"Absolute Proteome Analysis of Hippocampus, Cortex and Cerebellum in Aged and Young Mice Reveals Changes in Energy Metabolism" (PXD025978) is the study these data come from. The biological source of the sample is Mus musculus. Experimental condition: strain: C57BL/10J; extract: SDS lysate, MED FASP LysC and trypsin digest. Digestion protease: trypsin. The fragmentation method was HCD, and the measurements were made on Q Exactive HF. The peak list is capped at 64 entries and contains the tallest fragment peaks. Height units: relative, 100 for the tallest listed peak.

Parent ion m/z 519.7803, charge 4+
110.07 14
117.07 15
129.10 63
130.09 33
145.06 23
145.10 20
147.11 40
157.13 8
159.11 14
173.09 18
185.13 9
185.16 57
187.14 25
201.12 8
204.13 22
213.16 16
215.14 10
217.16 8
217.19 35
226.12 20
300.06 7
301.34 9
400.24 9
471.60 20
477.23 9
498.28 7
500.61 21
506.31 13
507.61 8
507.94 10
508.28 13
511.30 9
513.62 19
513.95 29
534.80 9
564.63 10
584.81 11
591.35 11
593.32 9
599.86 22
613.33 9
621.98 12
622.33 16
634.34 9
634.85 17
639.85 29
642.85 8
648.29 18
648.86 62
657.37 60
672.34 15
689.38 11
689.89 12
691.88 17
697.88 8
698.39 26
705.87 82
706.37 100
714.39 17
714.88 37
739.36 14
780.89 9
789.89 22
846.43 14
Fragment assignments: 110.07 (imm(H)) | 129.10 (y1-H2O) | 130.09 (y1-NH3) | 147.11 (y1) | 185.16 (a2) | 204.13 (y2) | 213.16 (b2) | 477.23 (y5) | 564.63 (y15+++) | 621.98 (y17+++) | 739.36 (y13++) | 780.89 (y14-H2O++) | 789.89 (y14++) | 846.43 (y15++)
Peptide candidates:
1. VITALTHRPWSLSHTGDGK [probable, 90%]
Calculated monoisotopic mass: 2075.0912 Da
Precursor error: +0.4 ppm
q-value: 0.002
Protein match: Glycerophosphodiester phosphodiesterase 1 (Gde1, Q9JL56)
Position in protein: 220-238
Observed mass: 2075.092 Da
Order not shown by the fragments: V1-I2, T3-A4, H7-H14, T15-D17